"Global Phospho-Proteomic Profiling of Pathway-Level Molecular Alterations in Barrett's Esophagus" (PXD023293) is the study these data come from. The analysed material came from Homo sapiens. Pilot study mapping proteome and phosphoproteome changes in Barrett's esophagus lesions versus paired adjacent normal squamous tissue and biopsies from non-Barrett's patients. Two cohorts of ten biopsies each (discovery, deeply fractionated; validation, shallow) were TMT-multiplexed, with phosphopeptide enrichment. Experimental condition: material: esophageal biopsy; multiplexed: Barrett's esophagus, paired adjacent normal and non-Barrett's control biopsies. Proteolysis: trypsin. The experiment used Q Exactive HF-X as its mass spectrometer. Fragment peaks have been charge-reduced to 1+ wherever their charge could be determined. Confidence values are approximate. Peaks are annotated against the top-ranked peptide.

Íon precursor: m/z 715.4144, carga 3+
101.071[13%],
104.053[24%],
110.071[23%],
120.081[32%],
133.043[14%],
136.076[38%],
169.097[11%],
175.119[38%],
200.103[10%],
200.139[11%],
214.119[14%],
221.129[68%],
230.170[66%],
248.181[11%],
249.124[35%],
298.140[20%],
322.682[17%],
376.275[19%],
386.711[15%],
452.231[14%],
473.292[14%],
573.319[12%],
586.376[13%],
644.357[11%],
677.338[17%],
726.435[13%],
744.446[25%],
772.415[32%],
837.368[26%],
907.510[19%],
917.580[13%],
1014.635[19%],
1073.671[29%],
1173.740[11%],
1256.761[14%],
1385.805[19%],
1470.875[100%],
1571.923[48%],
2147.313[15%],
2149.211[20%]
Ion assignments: 175.119: y1, 586.376: y9++, 249.124: b2, 726.435: y12-NH3++, 221.129: a2, 298.140: internal-PAE, 120.081: F immonium, 230.170: tag ion
Best candidate: TFVNITPAEVGVLVGK[+229.1629]DR, probability 0.50; else [+229.1629]-VSSRFAHTVVTSRVVNR, probability 0.05